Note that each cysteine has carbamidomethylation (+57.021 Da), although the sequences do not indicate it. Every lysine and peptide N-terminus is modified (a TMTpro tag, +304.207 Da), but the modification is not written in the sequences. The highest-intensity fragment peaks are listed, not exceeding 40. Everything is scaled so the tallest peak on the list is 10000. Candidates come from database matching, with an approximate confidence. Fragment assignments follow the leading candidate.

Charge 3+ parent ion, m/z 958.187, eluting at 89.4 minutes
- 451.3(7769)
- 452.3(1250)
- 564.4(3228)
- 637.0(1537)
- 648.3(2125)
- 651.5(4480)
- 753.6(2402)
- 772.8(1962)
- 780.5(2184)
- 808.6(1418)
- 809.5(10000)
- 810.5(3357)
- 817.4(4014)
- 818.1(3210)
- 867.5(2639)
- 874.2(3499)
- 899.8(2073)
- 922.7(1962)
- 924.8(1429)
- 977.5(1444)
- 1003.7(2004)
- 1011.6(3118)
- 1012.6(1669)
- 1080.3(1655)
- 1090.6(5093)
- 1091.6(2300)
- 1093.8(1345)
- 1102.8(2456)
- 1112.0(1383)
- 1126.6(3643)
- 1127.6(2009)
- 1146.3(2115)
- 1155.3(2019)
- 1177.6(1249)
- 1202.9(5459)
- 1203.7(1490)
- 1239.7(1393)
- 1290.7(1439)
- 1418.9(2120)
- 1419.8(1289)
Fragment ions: 451.3 -> y(1); 452.3 -> y(1) isotope; 564.4 -> y(2); 651.5 -> y(3); 753.6 -> b(11)++; 772.8 -> b(12)-H2O++; 780.5 -> y(4); 808.6 -> b(13)-H2O++; 809.5 -> b(4); 810.5 -> b(4) isotope; 817.4 -> b(13)++; 867.5 -> y(5); 874.2 -> b(14)++; 922.7 -> b(15)-H2O++; 977.5 -> b(6); 1003.7 -> b(17)++; 1011.6 -> y(7); 1012.6 -> y(7) isotope; 1080.3 -> y(19)-H2O++; 1090.6 -> b(7); 1091.6 -> b(7) isotope; 1102.8 -> b(19)-H2O++; 1112.0 -> b(19)++; 1126.6 -> y(8); 1127.6 -> y(8) isotope; 1146.3 -> b(20)-H2O++; 1155.3 -> b(20)++; 1177.6 -> b(8); 1202.9 -> b(21)-H2O++; 1239.7 -> y(9); 1290.7 -> b(9); 1418.9 -> b(10); 1419.8 -> b(10) isotope
ID: DEFLPALSLQSGALDGSSESLK
Certainty: confident
Modifications: only the fixed ones
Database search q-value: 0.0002
Organism: Homo sapiens
Neutral mass: 2871.539 Da
Order not shown by the fragments: D1-L4, P5-A6, G12-A13, G16-S17

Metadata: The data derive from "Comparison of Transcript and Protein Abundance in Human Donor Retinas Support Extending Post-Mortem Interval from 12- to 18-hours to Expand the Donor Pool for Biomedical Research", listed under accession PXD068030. The sample material stems from Homo sapiens. Conditions of this sample: material: retina (macular punch inferior to fovea); mixed in multiplex: post-mortem interval 12 h and 18 h, 7 donors; fraction: high pH fraction 27% acetonitrile. The digest was prepared with trypsin. Acquisition: CID on Orbitrap Eclipse. Fragment tolerance: 0.5 m/z.